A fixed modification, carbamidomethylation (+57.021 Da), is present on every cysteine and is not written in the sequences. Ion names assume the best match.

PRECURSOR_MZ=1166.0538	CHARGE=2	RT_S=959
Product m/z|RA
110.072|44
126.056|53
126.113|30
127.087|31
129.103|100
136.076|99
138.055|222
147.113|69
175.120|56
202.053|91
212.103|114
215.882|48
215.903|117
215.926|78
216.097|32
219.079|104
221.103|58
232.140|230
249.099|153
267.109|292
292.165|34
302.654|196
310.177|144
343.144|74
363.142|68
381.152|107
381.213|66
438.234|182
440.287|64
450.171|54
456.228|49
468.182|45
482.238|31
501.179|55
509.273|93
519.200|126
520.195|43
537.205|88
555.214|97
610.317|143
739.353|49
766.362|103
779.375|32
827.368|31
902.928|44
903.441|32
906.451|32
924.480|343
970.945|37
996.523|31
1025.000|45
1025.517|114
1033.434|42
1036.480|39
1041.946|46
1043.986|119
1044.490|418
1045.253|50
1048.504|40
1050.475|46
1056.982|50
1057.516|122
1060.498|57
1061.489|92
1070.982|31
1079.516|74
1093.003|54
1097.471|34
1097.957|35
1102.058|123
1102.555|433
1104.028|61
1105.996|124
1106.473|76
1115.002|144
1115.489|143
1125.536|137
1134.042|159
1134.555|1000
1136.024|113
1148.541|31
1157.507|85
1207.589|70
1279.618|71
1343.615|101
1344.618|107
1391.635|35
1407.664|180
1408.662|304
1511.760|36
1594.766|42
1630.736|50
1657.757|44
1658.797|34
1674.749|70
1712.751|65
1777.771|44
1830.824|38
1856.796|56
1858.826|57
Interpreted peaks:
- 129.10: y1-H2O
- 136.08: imm(Y)
- 147.11: y1
- 219.08: b2
- 292.17: y2-H2O
- 310.18: y2
- 381.21: y3
- 438.23: y4
- 509.27: y5
- 610.32: y6
- 739.35: y7
- 924.48: y9
- 1048.50: y19-NH3^2
- 1093.00: b20^2
- 1207.59: y12
- 1343.62: b12-CH4SO
- 1344.62: b12-CH4SO M+1
Shortlist:
* AM[+15.9949]PNMLM[+15.9949]FRPADGKETAGAYK, about even, 60%
* AM[+15.9949]PNM[+15.9949]LMFRPADGKETAGAYK, less likely, 35%
Localization is not certain.
Protein: transketolase (LOC100837200, I1H1V5) | Protein's organism: Brachypodium distachyon

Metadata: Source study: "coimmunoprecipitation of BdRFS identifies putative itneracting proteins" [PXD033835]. Sample: Brachypodium distachyon. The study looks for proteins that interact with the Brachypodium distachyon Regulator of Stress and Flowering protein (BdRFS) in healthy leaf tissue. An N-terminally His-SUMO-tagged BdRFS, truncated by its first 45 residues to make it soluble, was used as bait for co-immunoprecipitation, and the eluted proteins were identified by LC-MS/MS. Experimental condition: material: leaf; health: healthy; extract: co-immunoprecipitation eluate, in-gel trypsin digest. Protein digestion was performed with trypsin. Precursors were fragmented using HCD; instrument: Q Exactive HF.